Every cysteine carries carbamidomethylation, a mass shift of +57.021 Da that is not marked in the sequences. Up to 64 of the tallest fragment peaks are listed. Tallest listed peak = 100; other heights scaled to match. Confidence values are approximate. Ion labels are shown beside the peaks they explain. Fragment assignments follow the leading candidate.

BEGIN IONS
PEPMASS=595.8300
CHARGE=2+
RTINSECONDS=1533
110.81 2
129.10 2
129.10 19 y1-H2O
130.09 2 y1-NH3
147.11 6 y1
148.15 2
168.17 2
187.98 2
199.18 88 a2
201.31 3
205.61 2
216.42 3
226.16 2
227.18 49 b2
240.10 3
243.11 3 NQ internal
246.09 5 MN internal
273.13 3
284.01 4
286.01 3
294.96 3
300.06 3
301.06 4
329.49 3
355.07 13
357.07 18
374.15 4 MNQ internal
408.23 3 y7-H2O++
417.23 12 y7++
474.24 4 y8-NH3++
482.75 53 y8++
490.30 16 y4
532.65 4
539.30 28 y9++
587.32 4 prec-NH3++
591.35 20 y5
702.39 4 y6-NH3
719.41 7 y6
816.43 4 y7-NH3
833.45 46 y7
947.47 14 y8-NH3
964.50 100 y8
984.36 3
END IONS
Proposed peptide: LIMNQTSQKK, good
Formula: C50H91N15O16S | Calculated monoisotopic mass: 1189.6489 Da | Error: -2.9 ppm | Explained intensity: 86% | Order not fixed by the main ion series: S7-K9

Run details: Taxonomy: Homo sapiens. Enzyme: trypsin. Fragmentation was carried out by HCD.